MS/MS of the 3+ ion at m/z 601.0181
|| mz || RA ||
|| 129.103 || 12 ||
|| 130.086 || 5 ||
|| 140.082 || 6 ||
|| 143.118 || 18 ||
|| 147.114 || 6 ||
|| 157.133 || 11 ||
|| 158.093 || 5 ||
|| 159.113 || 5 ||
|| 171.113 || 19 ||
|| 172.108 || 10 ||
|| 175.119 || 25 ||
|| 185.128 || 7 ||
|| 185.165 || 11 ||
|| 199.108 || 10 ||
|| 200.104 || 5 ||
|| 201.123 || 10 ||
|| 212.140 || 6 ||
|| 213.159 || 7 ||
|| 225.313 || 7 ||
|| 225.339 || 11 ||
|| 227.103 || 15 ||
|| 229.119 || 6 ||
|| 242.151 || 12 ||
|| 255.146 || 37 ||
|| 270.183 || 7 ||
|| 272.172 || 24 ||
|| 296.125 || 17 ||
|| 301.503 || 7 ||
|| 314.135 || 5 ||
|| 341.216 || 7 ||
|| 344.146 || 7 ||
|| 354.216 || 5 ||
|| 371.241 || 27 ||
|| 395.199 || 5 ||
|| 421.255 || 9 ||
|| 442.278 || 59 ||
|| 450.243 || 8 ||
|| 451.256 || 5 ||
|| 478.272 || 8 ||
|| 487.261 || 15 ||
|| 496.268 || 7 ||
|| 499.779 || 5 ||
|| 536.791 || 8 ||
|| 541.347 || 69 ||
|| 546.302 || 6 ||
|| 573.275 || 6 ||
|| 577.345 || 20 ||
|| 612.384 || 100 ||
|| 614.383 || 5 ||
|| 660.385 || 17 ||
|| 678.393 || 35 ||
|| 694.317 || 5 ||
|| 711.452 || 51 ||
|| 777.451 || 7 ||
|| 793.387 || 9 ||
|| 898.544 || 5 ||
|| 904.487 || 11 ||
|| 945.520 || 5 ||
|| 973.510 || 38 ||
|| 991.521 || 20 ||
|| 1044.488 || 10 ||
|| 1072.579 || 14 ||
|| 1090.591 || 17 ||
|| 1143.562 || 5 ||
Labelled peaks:
m/z 612.384: y6
m/z 541.347: y5
m/z 442.278: y4
m/z 711.452: y7
m/z 973.510: b10-H2O
m/z 255.146: y2-NH3
m/z 678.393: b7
m/z 371.241: y3
m/z 175.119: y1
m/z 272.172: y2
m/z 577.345: b6
m/z 991.521: b10
m/z 171.113: internal-VA
m/z 143.118: internal-VA-CO
m/z 660.385: b7-H2O
m/z 296.125: internal-PES-H2O
m/z 1090.591: b11
m/z 487.261: b10-H2O^2+
m/z 227.103: internal-PE
m/z 1072.579: b11-H2O
m/z 242.151: internal-AVA
m/z 185.165: a2
m/z 904.487: b9
m/z 199.108: internal-TP
m/z 201.123: internal-VT
m/z 421.255: b4
m/z 536.791: b11-H2O^2+
m/z 478.272: b5
m/z 496.268: b10^2+
m/z 213.159: b2
m/z 270.183: internal-VVA
m/z 341.216: internal-VAVA
m/z 314.135: internal-PES
m/z 158.093: y1-NH3
m/z 354.216: y3-NH3
Leading candidate: LVAHGVTPESVVAVAVPR (confidence 0.99)
PTMs: none
Theoretical neutral mass: 1800.0258 Da
Order taken from the database: L1-V2, A3-H4, P8-E9

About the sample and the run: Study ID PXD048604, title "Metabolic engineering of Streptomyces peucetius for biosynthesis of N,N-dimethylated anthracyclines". Derived from Streptomyces peucetius subsp. caesius. The protein sample was treated with trypsin for digestion. The fragmentation method was HCD, and the measurements were made on Q Exactive HF.